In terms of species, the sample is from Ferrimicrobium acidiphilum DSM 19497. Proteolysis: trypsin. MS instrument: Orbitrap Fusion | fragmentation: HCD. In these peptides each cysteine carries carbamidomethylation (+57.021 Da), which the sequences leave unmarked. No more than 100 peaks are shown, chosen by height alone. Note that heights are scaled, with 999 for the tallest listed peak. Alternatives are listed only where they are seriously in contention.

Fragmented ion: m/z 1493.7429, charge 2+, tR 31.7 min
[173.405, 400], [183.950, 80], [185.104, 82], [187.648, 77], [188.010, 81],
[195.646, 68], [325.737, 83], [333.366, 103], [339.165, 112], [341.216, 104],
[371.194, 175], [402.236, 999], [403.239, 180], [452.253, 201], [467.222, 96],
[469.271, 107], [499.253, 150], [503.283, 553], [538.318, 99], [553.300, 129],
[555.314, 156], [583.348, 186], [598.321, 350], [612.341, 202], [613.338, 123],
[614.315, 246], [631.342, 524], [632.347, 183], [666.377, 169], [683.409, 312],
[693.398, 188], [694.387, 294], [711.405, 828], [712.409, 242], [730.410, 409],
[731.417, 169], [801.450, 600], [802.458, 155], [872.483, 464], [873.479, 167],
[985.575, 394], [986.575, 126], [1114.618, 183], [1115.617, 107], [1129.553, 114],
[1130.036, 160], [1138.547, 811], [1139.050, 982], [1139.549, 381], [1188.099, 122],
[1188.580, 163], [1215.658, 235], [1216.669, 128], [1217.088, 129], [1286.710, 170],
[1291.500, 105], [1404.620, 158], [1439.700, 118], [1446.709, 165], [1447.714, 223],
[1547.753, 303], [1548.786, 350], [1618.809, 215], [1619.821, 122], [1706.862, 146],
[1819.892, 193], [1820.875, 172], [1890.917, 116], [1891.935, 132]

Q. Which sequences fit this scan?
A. LLEQAGVPSSNANSATCATELAAVQTPTGK
Conf.: 99%

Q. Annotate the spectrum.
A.
m/z 402.236: y4
m/z 503.283: y5
m/z 631.342: y6
m/z 730.410: y7
m/z 801.450: y8
m/z 872.483: y9
m/z 985.575: y10
m/z 1114.618: y11
m/z 1215.658: y12
m/z 1286.710: y13
m/z 1446.709: y14
m/z 1547.753: y15
m/z 1618.809: y16
m/z 1819.892: y18
m/z 1890.917: y19
m/z 1138.547: y23++
m/z 1188.099: y24++
m/z 555.314: b5
m/z 612.341: b6
m/z 711.405: b7
m/z 1439.700: b15
m/z 614.315: y6-NH3
m/z 1129.553: y23-H2O++
m/z 1130.036: y23-NH3++
m/z 693.398: b7-H2O
m/z 694.387: b7-NH3
m/z 683.409: a7
m/z 371.194: int. LEQ
m/z 403.239: y4 isotope
m/z 632.347: y6 isotope
m/z 712.409: b7 isotope
m/z 731.417: y7 isotope
m/z 802.458: y8 isotope
m/z 873.479: y9 isotope
m/z 986.575: y10 isotope
m/z 1115.617: y11 isotope
m/z 1139.050: y23++ isotope
m/z 1139.549: y23++ 2nd isotope
m/z 1216.669: y12 isotope
m/z 1447.714: y14 isotope
m/z 1619.821: y16 isotope
m/z 1891.935: y19 isotope

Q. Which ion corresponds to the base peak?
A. The peak at m/z 402.236 comes from y4, that is, the last 4 residues (PTGK), charge 1+.